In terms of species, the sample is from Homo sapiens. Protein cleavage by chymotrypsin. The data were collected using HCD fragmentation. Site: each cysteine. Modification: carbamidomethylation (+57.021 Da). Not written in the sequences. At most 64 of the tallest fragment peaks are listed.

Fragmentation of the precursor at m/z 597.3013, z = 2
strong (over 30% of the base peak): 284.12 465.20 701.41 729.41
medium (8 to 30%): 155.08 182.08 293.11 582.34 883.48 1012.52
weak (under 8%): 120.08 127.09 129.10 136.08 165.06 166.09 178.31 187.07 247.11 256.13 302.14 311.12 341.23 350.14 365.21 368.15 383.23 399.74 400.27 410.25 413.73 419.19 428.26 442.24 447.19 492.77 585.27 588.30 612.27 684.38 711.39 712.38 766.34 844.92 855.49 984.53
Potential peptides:
1. RLASPGFPGEY (confidence 99%)
PTMs: none
Elemental formula: C55H80N14O16
Precursor error: +0.3 ppm
Matched intensity: 95%
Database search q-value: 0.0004
Termini: one end was not made by the enzyme
Annotated peaks: 182.08 -> y1, 311.12 -> y2, 368.15 -> y3, 465.20 -> y4, 612.27 -> y5, 766.34 -> y7, 341.23 -> b3, 428.26 -> b4, 582.34 -> b6, 729.41 -> b7, 365.21 -> b7(2+), 413.73 -> b8(2+), 883.48 -> b9, 442.24 -> b9(2+), 1012.52 -> b10, 293.11 -> y2-H2O, 350.14 -> y3-H2O, 447.19 -> y4-H2O, 410.25 -> b4-H2O, 711.39 -> b7-H2O, 712.38 -> b7-NH3, 400.27 -> a4, 701.41 -> a7, 855.49 -> a9, 984.53 -> a10, 588.30 -> precursor-H2O(2+), 127.09 -> int PG-CO, 155.08 -> int PG, 187.07 -> int GE, 256.13 -> int ASP, 284.12 -> int PGE, 585.27 -> int PGFPGE, 120.08 -> imm F, 136.08 -> imm Y